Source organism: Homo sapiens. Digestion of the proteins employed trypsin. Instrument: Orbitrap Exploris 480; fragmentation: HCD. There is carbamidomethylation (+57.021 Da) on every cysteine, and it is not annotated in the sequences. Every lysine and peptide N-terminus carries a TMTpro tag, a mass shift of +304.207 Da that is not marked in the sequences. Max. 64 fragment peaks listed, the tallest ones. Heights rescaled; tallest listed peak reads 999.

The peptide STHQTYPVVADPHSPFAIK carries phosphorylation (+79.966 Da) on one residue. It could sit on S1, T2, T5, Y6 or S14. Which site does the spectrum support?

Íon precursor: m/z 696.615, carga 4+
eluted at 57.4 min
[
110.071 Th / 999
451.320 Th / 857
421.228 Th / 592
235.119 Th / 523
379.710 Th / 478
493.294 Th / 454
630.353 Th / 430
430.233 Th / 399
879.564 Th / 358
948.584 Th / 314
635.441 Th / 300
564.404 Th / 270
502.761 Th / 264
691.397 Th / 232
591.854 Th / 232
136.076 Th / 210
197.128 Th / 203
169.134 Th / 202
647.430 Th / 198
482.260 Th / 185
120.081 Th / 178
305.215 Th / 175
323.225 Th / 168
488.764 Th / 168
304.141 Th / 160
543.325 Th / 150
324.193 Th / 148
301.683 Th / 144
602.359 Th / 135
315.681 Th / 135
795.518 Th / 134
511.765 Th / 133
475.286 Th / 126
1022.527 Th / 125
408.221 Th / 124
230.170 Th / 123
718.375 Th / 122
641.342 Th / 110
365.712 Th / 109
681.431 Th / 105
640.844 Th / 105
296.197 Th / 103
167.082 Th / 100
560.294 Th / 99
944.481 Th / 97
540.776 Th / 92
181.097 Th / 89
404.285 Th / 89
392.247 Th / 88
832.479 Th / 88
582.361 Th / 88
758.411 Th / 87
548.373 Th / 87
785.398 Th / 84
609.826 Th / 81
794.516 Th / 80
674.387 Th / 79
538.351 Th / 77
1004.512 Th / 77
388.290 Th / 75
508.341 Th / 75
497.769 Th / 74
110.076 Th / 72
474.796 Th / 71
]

b6^2 at 511.765, y8^2 at 640.844 and b6 at 1022.527: consistent with S14, not with Y6. Putting the modification on S14 matches b5^2 at 430.233, b6^2 at 511.765 and b6 at 1022.527; putting it on T5 does not. Judged by b4^2 at 379.710, b2 at 493.294 and b3 at 630.353, the fit is to S14 and not to T2. The site of modification is S14; the peptide is STHQTYPVVADPHS[Phospho]PFAIK.

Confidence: 99%
Interpreted peaks: 110.071 imm(H), 451.320 y1, 421.228 b5-H2O^2, 235.119 internal PH, 379.710 b4^2, 493.294 b2, 630.353 b3, 430.233 b5^2, 879.564 y5, 948.584 y6-H3PO4, 635.441 y3, 564.404 y2, 502.761 b6-H2O^2, 591.854 y8-H3PO4^2, 136.076 imm(Y), 197.128 internal PV, 169.134 internal PV-CO, 482.260 internal PVVAD, 120.081 imm(F), 305.215 whole tag, 543.325 y7-H3PO4^2, 602.359 a3, 315.681 b3^2, 511.765 b6^2, 475.286 b2-H2O, 1022.527 b6, 641.342 y8^2+i, 640.844 y8^2, 296.197 internal PVV, 560.294 b7^2, 392.247 b1, 832.479 y13-H3PO4^2, 758.411 b4, 609.826 b8^2, 1004.512 b6-H2O, 474.796 y6-H3PO4^2